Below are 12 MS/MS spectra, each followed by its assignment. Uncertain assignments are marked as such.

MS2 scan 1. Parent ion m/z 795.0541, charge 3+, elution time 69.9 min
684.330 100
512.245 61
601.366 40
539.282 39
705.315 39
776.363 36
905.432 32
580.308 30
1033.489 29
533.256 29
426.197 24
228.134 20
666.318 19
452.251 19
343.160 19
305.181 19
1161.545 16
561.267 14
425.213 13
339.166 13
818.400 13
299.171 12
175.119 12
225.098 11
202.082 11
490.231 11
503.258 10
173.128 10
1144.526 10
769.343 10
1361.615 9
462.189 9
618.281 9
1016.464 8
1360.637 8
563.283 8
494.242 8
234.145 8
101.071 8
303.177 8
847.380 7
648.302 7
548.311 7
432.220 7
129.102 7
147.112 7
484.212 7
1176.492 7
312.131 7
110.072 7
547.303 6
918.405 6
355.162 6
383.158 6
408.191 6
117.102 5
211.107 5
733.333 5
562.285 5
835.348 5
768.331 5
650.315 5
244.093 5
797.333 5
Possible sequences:
* QAREAQNVVQNEAQWQAQ(+0.98)QR: very weak, 35%
* NIGEYRILGESIDDAAGEAFDK: very weak, 10%
* something else: weak, 55%
The evidence is split between these peptides.
Marked peaks for the leading candidate: 101.071 -> a1+, 175.119 -> y1+, 303.177 -> y2+, 432.220 -> y3+, 503.258 -> y4+, 905.432 -> y15-H2O++

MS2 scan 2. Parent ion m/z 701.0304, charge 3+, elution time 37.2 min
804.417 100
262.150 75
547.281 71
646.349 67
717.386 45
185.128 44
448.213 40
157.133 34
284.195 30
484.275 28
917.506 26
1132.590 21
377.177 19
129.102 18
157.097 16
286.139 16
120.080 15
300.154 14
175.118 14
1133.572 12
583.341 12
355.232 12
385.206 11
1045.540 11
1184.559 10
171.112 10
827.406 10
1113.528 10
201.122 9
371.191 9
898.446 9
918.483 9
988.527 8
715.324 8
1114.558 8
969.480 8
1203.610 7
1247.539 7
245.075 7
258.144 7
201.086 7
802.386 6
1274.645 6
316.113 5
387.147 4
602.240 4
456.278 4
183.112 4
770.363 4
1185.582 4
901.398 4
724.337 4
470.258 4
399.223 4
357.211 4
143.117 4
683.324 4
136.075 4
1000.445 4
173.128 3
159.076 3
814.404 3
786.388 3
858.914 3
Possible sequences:
* AIVAEVN(+0.98)EAASGALSAVVADSR: strong, 95%
PTMs: deamidation on N7
Elemental formula: C88H149N25O34
Protein match: Large ribosomal subunit protein uL10 (rplJ, Q9KV32)
Location: 10-31
Marked peaks: 143.117 -> internal-VA-CO, 157.133 -> a2+, 159.076 -> internal-AS, 171.112 -> internal-VA, 173.128 -> internal-LS-CO, 175.118 -> y1+, 183.112 -> internal-LS-H2O, 185.128 -> b2+, 201.086 -> internal-AE, 201.122 -> internal-LS, 245.075 -> internal-N(+0.98)E, 258.144 -> internal-SAV, 262.150 -> y2+, 284.195 -> b3+, 286.139 -> internal-VAD, 300.154 -> internal-VAE, 316.113 -> internal-N(+0.98)EA, 355.232 -> b4+, 357.211 -> internal-SAVV, 377.177 -> y3+, 385.206 -> internal-VVAD, 387.147 -> internal-N(+0.98)EAA, 399.223 -> internal-VAEV, 448.213 -> y4+, 456.278 -> a5+, 484.275 -> b5+, 547.281 -> y5+, 583.341 -> b6+, 646.349 -> y6+, 717.386 -> y7+, 804.417 -> y8+, 827.406 -> b8+, 898.446 -> b9+, 917.506 -> y9+, 969.480 -> b10+, 988.527 -> y10+, 1113.528 -> b12+, 1132.590 -> y12+, 1184.559 -> b13+

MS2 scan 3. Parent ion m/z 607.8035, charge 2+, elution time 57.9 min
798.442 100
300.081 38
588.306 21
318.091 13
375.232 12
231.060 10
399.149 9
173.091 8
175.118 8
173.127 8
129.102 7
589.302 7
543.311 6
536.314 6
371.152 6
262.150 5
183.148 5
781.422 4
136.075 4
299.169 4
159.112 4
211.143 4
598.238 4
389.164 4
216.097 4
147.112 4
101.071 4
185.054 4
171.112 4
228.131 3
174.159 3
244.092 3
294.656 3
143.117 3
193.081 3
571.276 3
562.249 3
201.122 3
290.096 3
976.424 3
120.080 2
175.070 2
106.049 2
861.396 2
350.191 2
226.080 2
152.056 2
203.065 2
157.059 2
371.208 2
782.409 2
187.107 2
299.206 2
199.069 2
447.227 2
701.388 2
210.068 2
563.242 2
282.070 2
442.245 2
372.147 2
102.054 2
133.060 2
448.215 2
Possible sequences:
* N(+0.98)DSVPLPTNTR: very strong, 99%
PTMs: deamidation on N1
Elemental formula: C50H83N15O20
Protein match: Transporter, NadC family (VC_A0025, Q9KNE0)
Location: 4-14
Marked peaks: 159.112 -> internal-SV-CO, 175.118 -> y1+, 183.148 -> internal-PL-CO, 187.107 -> internal-SV, 203.065 -> a2+, 211.143 -> internal-PL, 216.097 -> internal-TN, 231.060 -> b2+, 290.096 -> a3+, 294.656 -> y5++, 300.081 -> b3-H2O+, 318.091 -> b3+, 399.149 -> b4-H2O+, 571.276 -> y5-NH3+, 588.306 -> y5+, 701.388 -> y6+, 781.422 -> y7-NH3+, 798.442 -> y7+

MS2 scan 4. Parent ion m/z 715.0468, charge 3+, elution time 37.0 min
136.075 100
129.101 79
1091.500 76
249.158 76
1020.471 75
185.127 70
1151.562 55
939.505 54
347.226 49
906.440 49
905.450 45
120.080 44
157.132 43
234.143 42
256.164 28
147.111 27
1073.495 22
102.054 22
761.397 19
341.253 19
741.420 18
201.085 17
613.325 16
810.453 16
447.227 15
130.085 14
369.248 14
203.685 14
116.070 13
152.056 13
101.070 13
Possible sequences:
* LAAILEQAEIAN(+0.98)GSDEAVISK: strong, 90%
PTMs: deamidation on N12
Elemental formula: C92H155N23O35
Protein match: Putative NAD(P)H nitroreductase (VC_1048, Q9KT57)
Location: 58-78
Marked peaks: 101.070 -> immonium Q, 102.054 -> immonium E, 129.101 -> y1-H2O+, 130.085 -> y1-NH3+, 147.111 -> y1+, 157.132 -> a2+, 185.127 -> b2+, 201.085 -> internal-AE, 234.143 -> y2+, 256.164 -> b3+, 341.253 -> a4+, 347.226 -> y3+, 369.248 -> b4+, 761.397 -> y7+, 905.450 -> y9+, 939.505 -> b9+, 1020.471 -> y10+, 1073.495 -> y11-H2O+, 1091.500 -> y11+

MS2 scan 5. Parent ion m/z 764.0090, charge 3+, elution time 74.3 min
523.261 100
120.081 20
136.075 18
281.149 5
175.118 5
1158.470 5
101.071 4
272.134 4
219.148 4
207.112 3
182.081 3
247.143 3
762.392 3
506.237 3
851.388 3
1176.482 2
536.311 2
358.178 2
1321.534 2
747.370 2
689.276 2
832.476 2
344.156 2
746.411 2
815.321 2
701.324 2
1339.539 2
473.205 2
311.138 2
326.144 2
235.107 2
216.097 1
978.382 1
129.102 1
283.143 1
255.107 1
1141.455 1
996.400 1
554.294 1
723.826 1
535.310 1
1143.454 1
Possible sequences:
* FVDQAISANTNYDPSNFDSGK: weak, 60%
* something else: weak, 40%
Marked peaks: 101.071 -> immonium Q, 120.081 -> immonium F, 129.102 -> y1-H2O+, 136.075 -> immonium Y, 219.148 -> a2+, 247.143 -> b2+, 344.156 -> b3-H2O+, 473.205 -> b4-NH3+, 851.388 -> y8+

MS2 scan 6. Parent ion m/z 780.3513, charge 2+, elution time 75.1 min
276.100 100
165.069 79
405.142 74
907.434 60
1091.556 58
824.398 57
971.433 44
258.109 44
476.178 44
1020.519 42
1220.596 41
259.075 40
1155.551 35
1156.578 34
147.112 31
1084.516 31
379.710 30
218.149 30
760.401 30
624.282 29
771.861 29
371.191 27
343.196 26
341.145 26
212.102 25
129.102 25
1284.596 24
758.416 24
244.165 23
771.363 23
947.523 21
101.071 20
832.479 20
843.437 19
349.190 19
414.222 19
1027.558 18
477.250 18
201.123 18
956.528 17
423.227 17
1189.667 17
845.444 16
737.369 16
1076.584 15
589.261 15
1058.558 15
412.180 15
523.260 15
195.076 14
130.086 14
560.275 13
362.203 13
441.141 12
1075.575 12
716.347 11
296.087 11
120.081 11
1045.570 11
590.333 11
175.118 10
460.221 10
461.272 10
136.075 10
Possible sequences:
* M(+15.99)QEALMSLM(+31.99)QMAK: weak, 45%
* M(+15.99)QEALM(+31.99)SLMQMAK: weak, 40%
These differ only in where the modification sits.
Protein match: Acetyl-coenzyme A carboxylase carboxyl transferase subunit beta (accD, Q9KTA3)
Location: 169-181
Marked peaks for the leading candidate: 101.071 -> immonium Q, 129.102 -> y1-H2O+, 130.086 -> y1-NH3+, 147.112 -> y1+, 201.123 -> y2-NH3+, 212.102 -> b2-CH4SO+, 218.149 -> y2+, 259.075 -> b2-NH3+, 276.100 -> b2+, 341.145 -> b3-CH4SO+, 349.190 -> y3+, 405.142 -> b3+, 412.180 -> b4-CH4SO+, 460.221 -> y4-NH3+, 476.178 -> b4+, 477.250 -> y4+, 589.261 -> b5+, 971.433 -> y8+, 1084.516 -> y9+, 1155.551 -> y10+, 1284.596 -> y11+

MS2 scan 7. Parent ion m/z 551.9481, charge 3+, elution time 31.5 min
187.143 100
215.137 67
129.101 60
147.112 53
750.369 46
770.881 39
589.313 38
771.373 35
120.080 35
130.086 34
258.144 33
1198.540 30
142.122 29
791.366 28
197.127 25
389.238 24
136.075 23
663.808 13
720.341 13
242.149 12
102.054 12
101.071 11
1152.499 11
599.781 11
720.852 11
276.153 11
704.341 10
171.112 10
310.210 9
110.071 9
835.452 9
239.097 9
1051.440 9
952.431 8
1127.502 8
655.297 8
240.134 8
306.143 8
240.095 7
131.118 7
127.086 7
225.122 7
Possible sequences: unknown

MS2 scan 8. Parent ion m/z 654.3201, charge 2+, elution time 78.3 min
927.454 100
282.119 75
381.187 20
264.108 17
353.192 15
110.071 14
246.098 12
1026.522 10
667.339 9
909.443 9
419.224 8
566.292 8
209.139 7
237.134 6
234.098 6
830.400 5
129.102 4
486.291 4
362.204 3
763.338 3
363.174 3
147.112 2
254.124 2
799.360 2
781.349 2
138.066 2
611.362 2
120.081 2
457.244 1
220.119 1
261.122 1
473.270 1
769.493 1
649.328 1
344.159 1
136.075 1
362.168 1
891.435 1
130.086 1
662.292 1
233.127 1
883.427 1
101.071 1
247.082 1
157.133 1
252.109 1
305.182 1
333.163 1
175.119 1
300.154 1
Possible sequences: not identified

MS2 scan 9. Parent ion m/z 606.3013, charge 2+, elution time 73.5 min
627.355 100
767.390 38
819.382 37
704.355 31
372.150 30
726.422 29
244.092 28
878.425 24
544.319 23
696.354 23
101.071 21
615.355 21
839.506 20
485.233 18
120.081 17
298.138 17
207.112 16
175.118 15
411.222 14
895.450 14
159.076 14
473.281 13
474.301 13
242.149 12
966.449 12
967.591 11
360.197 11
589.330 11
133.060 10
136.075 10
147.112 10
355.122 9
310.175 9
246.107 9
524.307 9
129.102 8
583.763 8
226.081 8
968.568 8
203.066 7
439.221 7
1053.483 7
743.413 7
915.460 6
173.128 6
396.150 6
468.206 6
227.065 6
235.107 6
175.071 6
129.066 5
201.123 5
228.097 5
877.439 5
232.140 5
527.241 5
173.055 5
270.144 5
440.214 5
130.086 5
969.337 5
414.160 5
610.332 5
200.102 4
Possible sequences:
* DSIQAGDITYK via the M+1 peak: very strong, 99%
PTMs: none
Elemental formula: C52H83N13O20
Protein match: 5'-nucleotidase (nutA, Q9KQ30)
Location: 414-424
Marked peaks: 101.071 -> immonium Q, 129.102 -> y1-H2O+, 130.086 -> y1-NH3+, 136.075 -> immonium Y, 147.112 -> y1+, 175.071 -> a2+, 203.066 -> b2+, 244.092 -> internal-AGD, 298.138 -> b3-H2O+, 310.175 -> y2+, 372.150 -> internal-QAGD, 411.222 -> y3+, 439.221 -> y8-H2O++, 524.307 -> y4+, 696.354 -> y6+, 767.390 -> y7+, 877.439 -> y8-H2O+, 878.425 -> y8-NH3+, 895.450 -> y8+

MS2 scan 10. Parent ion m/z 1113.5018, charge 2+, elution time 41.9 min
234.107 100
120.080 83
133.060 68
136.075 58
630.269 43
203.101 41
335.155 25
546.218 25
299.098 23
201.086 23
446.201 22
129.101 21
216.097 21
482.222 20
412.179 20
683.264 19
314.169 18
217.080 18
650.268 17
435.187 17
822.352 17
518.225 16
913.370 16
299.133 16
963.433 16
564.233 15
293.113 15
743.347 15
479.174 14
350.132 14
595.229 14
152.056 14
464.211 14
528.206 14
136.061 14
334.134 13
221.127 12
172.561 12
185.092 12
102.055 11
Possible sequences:
* AEINDSLYGVGFYEGEFTTN: strong, 90%
PTMs: none
Elemental formula: C100H140N22O36
Protein match: Outer membrane protein U (ompU, P0C6Q6)
Location: 74-93
Marked peaks: 102.055 -> immonium E, 120.080 -> immonium F, 133.060 -> y1+, 136.075 -> immonium Y, 185.092 -> internal-TT-H2O, 201.086 -> b2+, 203.101 -> internal-TT, 216.097 -> y2-H2O+, 217.080 -> y2-NH3+, 234.107 -> y2+, 293.113 -> internal-YE, 314.169 -> b3+, 335.155 -> y3+, 350.132 -> internal-YEG, 435.187 -> internal-GEFT, 464.211 -> y4-H2O+, 479.174 -> internal-YEGE, 482.222 -> y4+, 630.269 -> b6+, 650.268 -> y6-H2O+, 743.347 -> b7+, 963.433 -> b9+

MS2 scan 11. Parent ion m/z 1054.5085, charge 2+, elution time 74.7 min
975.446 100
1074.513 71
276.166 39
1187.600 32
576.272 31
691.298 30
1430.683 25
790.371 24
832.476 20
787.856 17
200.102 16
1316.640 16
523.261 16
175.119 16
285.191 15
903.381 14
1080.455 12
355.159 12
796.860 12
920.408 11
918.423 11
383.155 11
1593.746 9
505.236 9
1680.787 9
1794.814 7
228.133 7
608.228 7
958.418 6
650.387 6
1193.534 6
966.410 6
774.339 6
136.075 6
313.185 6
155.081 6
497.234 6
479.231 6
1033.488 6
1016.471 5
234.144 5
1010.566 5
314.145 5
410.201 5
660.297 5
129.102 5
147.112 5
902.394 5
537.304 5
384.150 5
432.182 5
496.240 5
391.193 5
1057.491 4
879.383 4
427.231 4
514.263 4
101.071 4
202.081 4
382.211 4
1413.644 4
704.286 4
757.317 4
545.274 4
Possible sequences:
* AGAINSYNEIVGQVDANDTR via the M+1 peak: very strong, 99%
PTMs: none
Elemental formula: C87H139N27O34
Protein match: DUF3466 family protein (VC_1485, Q9KRZ8)
Location: 403-422
Marked peaks: 101.071 -> a2+, 136.075 -> immonium Y, 175.119 -> y1+, 200.102 -> b3+, 202.081 -> internal-NS, 228.133 -> internal-IN, 276.166 -> y2+, 285.191 -> a4+, 313.185 -> b4+, 391.193 -> y3+, 410.201 -> b5-NH3+, 427.231 -> b5+, 497.234 -> b6-NH3+, 505.236 -> y4+, 514.263 -> b6+, 576.272 -> y5+, 660.297 -> b7-NH3+, 691.298 -> y6+, 774.339 -> b8-NH3+, 790.371 -> y7+, 902.394 -> b9-H2O+, 903.381 -> b9-NH3+, 918.423 -> y8+, 920.408 -> b9+, 958.418 -> y9-NH3+, 975.446 -> y9+, 1016.471 -> b10-NH3+, 1033.488 -> b10+, 1057.491 -> y10-NH3+, 1074.513 -> y10+, 1187.600 -> y11+, 1316.640 -> y12+, 1413.644 -> y13-NH3+, 1430.683 -> y13+, 1593.746 -> y14+, 1680.787 -> y15+, 1794.814 -> y16+

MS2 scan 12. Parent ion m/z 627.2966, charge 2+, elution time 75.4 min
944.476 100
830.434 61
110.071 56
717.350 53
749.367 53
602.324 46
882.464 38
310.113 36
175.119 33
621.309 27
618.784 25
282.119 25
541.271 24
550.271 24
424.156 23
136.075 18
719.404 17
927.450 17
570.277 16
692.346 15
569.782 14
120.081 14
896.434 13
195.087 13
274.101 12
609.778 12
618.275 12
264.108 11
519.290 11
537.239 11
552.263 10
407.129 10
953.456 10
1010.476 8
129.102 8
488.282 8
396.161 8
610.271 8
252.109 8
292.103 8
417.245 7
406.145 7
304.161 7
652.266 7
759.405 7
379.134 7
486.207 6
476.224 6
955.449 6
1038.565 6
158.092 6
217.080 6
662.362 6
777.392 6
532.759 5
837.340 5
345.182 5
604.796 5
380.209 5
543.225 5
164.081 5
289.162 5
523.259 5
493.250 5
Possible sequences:
* N(+0.98)GHNLDNALER: very strong, 99%
PTMs: deamidation on N1
Elemental formula: C50H80N18O20
Protein match: Energy-dependent translational throttle protein EttA (ettA, Q9KU31)
Location: 136-146
Marked peaks: 110.071 -> immonium H, 158.092 -> y1-NH3+, 175.119 -> y1+, 195.087 -> internal-GH, 252.109 -> internal-HN, 282.119 -> a3+, 292.103 -> b3-H2O+, 304.161 -> y2+, 310.113 -> b3+, 396.161 -> a4+, 406.145 -> b4-H2O+, 407.129 -> b4-NH3+, 417.245 -> y3+, 424.156 -> b4+, 488.282 -> y4+, 532.759 -> y9-NH3++, 537.239 -> b5+, 541.271 -> y9++, 569.782 -> y10++, 602.324 -> y5+, 618.784 -> parent-NH3++, 652.266 -> b6+, 717.350 -> y6+, 830.434 -> y7+, 837.340 -> b8+, 927.450 -> y8-NH3+, 944.476 -> y8+

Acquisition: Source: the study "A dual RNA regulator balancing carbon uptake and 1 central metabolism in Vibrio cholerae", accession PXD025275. The sample was taken from Vibrio cholerae O1 biovar El Tor str. N16961. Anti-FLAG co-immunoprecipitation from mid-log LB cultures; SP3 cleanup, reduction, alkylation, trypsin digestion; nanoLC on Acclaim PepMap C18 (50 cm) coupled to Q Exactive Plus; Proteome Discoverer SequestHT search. The sample: material: cell lysate immunoprecipitate; genotype: wild type with SPA-tagged vcdP over-expression plasmid; treatment: anti-FLAG pull-down; medium: LB; time: mid-log phase. Proteolytic enzyme: trypsin. How were the spectra acquired? On Q Exactive Plus, using HCD.